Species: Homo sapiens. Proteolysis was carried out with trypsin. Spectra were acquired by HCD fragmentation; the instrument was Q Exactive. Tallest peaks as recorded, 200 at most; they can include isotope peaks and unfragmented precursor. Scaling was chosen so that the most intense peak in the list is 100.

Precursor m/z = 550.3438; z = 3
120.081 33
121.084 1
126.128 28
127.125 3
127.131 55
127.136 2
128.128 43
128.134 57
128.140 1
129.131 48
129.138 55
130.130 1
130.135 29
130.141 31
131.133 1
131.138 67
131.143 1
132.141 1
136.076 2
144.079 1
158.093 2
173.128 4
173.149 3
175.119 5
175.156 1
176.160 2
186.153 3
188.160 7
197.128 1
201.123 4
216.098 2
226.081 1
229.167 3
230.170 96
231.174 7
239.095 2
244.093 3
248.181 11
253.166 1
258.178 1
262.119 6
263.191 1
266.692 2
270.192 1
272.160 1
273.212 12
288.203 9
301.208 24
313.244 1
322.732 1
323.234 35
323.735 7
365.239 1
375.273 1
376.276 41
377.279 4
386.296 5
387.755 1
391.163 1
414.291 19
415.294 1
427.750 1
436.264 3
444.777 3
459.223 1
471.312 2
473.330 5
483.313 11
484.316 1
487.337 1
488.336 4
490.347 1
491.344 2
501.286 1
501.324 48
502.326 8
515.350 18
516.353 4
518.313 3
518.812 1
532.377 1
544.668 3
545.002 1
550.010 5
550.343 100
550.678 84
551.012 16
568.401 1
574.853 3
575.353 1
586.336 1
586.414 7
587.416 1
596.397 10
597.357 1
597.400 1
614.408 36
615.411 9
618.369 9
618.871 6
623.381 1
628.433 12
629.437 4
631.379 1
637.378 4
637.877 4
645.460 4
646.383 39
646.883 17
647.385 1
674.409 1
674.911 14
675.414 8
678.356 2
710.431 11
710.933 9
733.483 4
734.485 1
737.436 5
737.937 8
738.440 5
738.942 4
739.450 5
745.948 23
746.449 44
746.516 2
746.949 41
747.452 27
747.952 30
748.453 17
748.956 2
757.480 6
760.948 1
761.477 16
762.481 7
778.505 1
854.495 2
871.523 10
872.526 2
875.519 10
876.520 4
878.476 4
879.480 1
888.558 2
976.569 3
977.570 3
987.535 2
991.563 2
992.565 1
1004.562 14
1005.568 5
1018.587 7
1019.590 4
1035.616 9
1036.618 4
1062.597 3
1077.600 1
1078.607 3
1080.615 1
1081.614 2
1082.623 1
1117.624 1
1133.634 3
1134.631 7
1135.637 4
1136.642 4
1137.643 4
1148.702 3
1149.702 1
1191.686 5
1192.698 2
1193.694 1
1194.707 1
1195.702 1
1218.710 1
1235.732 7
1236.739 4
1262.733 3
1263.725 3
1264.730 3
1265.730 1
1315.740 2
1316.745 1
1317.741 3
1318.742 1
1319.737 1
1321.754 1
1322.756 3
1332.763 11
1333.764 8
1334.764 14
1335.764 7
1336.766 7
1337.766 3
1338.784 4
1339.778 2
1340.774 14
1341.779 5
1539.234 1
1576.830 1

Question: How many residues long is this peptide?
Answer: Peptide length = 10 residues.

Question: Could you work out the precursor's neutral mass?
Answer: 1648.010 Da, from (m/z − 1.00728) × 3.

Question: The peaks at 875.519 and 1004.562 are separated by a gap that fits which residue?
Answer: The residue mass of glutamate (E) is 129.043, which matches the gap of 129.043.

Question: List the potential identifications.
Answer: (tmt)-ALSIFNELRK(tmt)
P(correct): 0.99
Close rivals: none found

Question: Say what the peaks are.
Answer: Imm-F 120.08, Imm-F M+1 121.08, reporter ion 126.13, reporter ion 127.13, reporter ion 127.13, reporter ion 127.14, reporter ion 128.13, reporter ion 128.13, reporter ion 128.14, reporter ion 129.13, reporter ion 129.14, reporter ion 130.13, reporter ion 130.14, reporter ion 130.14, reporter ion 131.13, reporter ion 131.14, reporter ion 131.14, reporter ion M+1 132.14, int LS-CO 173.13, int LS 201.12, int NE-CO 216.10, int NE-H2O 226.08, whole tag 230.17, whole tag M+1 231.17, int NE 244.09, y2-NH3 2+ 258.18, int FN 262.12, y2 2+ 266.69, int LR 270.19, a1 273.21, b1 301.21, y3 2+ 323.23, y3 2+ M+1 323.74, y1 376.28, y1 M+1 377.28, a2 386.30, y4 2+ 387.76, int FNE 391.16, b2 414.29, b2 M+1 415.29, y5-NH3 2+ 436.26, y5 2+ 444.78, a3 473.33, b3-H2O 483.31, b3-H2O M+1 484.32, b3 501.32, b3 M+1 502.33, y2-NH3 515.35, y2-NH3 M+1 516.35, y6 2+ 518.31, y6 2+ M+1 518.81, y2 532.38, parent-NH3 3+ 544.67, parent-NH3 3+ M+1 545.00, parent 3+ 550.34, parent 3+ M+1 550.68, parent 3+ M+2 551.01, y7 2+ 574.85, y7 2+ M+1 575.35, a4 586.41, a4 M+1 587.42, b4-H2O 596.40, b4-H2O M+1 597.40, b4 614.41, b4 M+1 615.41, y8 2+ 618.37, y8 2+ M+1 618.87, y3-NH3 628.43, y3-NH3 M+1 629.44, b9 2+ 637.38, b9 2+ M+1 637.88, y3 645.46, y9 2+ 674.91, y9 2+ M+1 675.41, a5 733.48, a5 M+1 734.49, y4-NH3 757.48, b5 761.48, b5 M+1 762.48, y5-NH3 871.52, y5-NH3 M+1 872.53, b6 875.52, b6 M+1 876.52, a7 976.57, a7 M+1 977.57, b7-NH3 987.54, b7 1004.56, b7 M+1 1005.57, y6-NH3 1018.59, y6-NH3 M+1 1019.59, y6 1035.62, y6 M+1 1036.62, y7 1148.70, y7 M+1 1149.70, y8-NH3 1218.71, y8 1235.73, y8 M+1 1236.74